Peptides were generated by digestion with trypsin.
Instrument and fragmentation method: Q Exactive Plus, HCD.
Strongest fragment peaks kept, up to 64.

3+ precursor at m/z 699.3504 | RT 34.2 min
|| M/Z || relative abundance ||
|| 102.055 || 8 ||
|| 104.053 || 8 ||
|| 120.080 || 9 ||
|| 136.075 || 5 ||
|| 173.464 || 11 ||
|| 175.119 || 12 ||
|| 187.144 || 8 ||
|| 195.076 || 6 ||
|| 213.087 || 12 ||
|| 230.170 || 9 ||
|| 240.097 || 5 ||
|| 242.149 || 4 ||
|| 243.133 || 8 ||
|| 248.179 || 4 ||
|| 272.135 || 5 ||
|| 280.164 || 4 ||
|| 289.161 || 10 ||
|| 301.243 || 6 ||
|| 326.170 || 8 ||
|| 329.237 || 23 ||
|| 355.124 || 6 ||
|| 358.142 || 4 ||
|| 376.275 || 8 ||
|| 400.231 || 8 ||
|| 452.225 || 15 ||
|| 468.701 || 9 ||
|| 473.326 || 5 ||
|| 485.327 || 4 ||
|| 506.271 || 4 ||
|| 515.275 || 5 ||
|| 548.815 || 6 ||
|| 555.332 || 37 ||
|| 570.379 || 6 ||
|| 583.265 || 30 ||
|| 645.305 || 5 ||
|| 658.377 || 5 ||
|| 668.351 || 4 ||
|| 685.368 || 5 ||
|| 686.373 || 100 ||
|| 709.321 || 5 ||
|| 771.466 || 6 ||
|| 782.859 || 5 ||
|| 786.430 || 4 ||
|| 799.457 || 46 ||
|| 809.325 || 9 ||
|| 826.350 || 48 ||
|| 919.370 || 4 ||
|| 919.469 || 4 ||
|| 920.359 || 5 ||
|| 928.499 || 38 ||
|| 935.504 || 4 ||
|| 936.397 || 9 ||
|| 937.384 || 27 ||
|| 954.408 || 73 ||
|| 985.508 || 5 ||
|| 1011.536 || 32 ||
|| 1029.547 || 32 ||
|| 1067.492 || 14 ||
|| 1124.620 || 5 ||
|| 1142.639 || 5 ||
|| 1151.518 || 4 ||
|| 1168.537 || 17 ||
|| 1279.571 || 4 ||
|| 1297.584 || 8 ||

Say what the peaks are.
175.12 is y1 | 289.16 is y2 | 452.23 is y3 | 583.27 is y4 | 826.35 is y6 | 954.41 is y7 | 1067.49 is y8 | 1168.54 is y9 | 1297.58 is y10 | 329.24 is b1 | 555.33 is b3 | 686.37 is b4 | 799.46 is b5 | 928.50 is b6 | 1029.55 is b7 | 1142.64 is b8 | 272.14 is y2-NH3 | 809.33 is y6-NH3 | 936.40 is y7-H2O | 937.38 is y7-NH3 | 468.70 is y7-H2O++ | 1151.52 is y9-NH3 | 1279.57 is y10-H2O | 1011.54 is b7-H2O | 1124.62 is b8-H2O | 301.24 is a1 | 658.38 is a4 | 771.47 is a5 | 242.15 is int IQ | 243.13 is int LE | 358.14 is int PEM | 102.06 is E immonium | 104.05 is M immonium | 136.08 is Y immonium | 230.17 is tag ion

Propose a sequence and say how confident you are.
{"(+229.16)-VPEMLETIQQDMYNR": "confident"}

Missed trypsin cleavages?
No.

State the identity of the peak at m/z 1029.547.
mz=1029.547; ion=b7; description=the first 7 residues (VPEMLET), charge 1+

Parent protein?
proline--tRNA ligase (CTHT_0036140, G0S7A3, Chaetomium thermophilum), residues 426 to 440.

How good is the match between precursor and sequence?
Referenced to the computed m/z of 699.3500, the error is +0.6 ppm.